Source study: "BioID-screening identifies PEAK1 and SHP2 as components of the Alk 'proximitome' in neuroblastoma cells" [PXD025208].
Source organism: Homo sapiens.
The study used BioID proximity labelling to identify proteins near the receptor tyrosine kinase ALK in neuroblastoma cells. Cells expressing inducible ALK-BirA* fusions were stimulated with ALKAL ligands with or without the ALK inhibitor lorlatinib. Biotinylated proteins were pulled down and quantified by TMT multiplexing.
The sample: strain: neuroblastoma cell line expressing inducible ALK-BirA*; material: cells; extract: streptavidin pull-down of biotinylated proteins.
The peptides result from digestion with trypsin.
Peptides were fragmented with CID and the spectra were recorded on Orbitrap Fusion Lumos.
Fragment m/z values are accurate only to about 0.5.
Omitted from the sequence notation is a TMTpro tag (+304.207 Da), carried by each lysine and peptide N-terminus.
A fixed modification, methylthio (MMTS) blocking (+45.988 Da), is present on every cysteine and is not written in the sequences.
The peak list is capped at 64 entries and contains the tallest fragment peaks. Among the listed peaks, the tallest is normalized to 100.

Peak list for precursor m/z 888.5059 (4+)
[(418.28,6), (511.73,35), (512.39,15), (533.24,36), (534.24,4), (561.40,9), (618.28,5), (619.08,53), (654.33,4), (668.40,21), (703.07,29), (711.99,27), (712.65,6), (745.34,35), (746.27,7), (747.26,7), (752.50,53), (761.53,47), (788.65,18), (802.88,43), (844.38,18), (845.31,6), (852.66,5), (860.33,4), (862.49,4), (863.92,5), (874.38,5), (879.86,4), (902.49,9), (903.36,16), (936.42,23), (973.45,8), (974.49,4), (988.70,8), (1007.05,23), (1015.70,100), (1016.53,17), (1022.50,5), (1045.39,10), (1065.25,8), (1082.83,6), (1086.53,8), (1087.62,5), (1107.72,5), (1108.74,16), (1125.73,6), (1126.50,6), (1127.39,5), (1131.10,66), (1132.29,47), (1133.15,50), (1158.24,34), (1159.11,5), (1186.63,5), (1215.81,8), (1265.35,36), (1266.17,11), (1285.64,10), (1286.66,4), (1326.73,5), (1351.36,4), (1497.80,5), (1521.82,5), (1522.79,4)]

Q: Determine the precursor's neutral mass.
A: (m/z − 1.00728) × 4 = 3549.994 Da.

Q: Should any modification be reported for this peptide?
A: No modifications to list.

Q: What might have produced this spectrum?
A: IKGDVDVSVPEVEGKLEVPDMNIR, high

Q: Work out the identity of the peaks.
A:
418.28	b1
511.73	b4++
533.24	y4
534.24	y4 M+1
561.40	b5++
619.08	b6++
668.40	b7++
703.07	b8-H2O++
711.99	b8++
745.34	y6
746.27	y6 M+1
761.53	b9++
788.65	y11++
844.38	y7
845.31	y7 M+1
874.38	b11++
902.49	y13++
903.36	b17+++
936.42	b18+++
973.45	y8
974.49	y8 M+1
988.70	b13++
1015.70	y15++
1022.50	b4
1045.39	y23+++
1065.25	y16++
1086.53	y9
1087.62	y9 M+1
1108.74	y17++
1158.24	y18++
1215.81	y19++
1265.35	y20++
1351.36	y22++
1521.82	b9
1522.79	b9 M+1

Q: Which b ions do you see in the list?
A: b1, b4, b5, b6, b7, b8, b9, b11, b13, b17 and b18.

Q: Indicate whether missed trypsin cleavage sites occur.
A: Cleavage did not occur after K2 and K15; the total is 2.

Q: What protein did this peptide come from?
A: Neuroblast differentiation-associated protein AHNAK (AHNAK, Q09666), residues 2467 to 2490.